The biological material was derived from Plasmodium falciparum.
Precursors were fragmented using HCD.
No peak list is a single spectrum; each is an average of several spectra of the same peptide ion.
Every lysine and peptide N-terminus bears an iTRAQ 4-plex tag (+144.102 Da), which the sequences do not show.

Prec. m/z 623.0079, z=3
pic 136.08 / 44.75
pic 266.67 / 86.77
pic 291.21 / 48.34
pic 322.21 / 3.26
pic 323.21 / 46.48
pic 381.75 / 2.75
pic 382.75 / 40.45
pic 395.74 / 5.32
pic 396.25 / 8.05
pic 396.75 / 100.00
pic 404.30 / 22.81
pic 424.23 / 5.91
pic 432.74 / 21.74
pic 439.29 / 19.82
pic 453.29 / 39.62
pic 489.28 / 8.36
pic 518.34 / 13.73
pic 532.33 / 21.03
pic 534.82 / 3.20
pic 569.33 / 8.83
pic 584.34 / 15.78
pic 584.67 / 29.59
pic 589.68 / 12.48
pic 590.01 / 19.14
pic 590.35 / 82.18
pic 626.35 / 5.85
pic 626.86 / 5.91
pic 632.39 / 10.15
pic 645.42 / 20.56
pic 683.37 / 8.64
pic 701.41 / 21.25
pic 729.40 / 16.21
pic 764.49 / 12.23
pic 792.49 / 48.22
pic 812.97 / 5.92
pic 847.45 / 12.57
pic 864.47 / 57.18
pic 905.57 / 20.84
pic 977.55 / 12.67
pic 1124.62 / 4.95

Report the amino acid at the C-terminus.
It is lysine (K).

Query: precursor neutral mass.
The neutral mass is 1866.002 Da, from (m/z − 1.00728) × 3.

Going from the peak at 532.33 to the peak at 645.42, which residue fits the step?
The difference is 113.09, which corresponds to leucine or isoleucine (L/I), residue mass 113.08.

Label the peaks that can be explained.
396.75 b4(2+); 266.67 b2(2+); 590.35 prec-H3PO4(3+); 864.47 y6-H3PO4; 291.21 y1; 792.49 b4; 323.21 b3(2+); 136.08 Y immonium; 453.29 b5(2+); 404.30 y2; 432.74 y6-H3PO4(2+); 701.41 y5-H3PO4; 532.33 b2; 905.57 b5; 645.42 b3; 518.34 y3; 977.55 y7-H3PO4; 764.49 a4; 632.39 y4; 569.33 b7-H3PO4(2+); 683.37 b9-H3PO4(2+); 489.28 y7-H3PO4(2+); 424.23 int(FIY); 626.86 b8-H3PO4(2+) isotope; 626.35 b8-H3PO4(2+); 1124.62 y8-H3PO4; 534.82 b6(2+)

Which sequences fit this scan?
1) KDIFIYS(+79.97)NNLK 0.99

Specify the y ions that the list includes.
y1, y2, y3 and y4.

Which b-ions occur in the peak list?
b2, b3, b4, b5 and b6.